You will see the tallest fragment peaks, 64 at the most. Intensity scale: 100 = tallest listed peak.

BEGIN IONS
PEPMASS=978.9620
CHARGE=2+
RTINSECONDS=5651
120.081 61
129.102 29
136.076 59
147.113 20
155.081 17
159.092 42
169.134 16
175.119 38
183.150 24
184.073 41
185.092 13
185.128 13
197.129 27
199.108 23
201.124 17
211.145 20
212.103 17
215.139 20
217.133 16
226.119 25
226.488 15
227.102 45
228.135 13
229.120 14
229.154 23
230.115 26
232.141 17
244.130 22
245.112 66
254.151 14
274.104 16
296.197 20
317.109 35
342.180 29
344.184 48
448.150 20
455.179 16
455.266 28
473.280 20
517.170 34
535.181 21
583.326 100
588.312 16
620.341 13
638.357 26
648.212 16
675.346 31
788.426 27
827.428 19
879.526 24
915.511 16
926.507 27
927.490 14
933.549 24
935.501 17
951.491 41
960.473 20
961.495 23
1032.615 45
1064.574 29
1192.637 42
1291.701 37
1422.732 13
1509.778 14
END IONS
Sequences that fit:
1. (+43.01)-SADMSMVQLYISNEIGR, fairly high, 90%
Calculated monoisotopic mass: 1955.9081 Da | Precursor error: +0.7 ppm | Matched intensity: 31% | Backbone bonds with an ion: 12 of 16 | Observed mass: 1955.909 Da
Ion assignments:
imm(Y) 136.076
y1 175.119
b2-H2O 184.073
y2 232.141
b3 317.109
b4 448.150
b5-H2O 517.170
b5 535.181
y5 588.312
b6-H2O 648.212
y6 675.346
y7 788.426
y8 951.491
y9 1064.574
y10 1192.637
y11 1291.701
y12 1422.732
y13 1509.778

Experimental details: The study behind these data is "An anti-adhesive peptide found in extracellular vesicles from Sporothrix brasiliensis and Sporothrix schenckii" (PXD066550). Sample species: Sporothrix sp. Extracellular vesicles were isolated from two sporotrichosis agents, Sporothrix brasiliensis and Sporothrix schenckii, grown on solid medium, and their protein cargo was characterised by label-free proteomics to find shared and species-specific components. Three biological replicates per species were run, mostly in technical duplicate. EVs lyophilized, bead-lysed in 8 M urea, reduced (DTT), alkylated (iodoacetamide), trypsin-digested, stage-tip desalted; nanoLC C18 90-min gradient on Orbitrap Exploris 480, DDA with HCD. Enzyme: trypsin. The peptide ions were fragmented by HCD; the mass spectrometer was Orbitrap Exploris 480.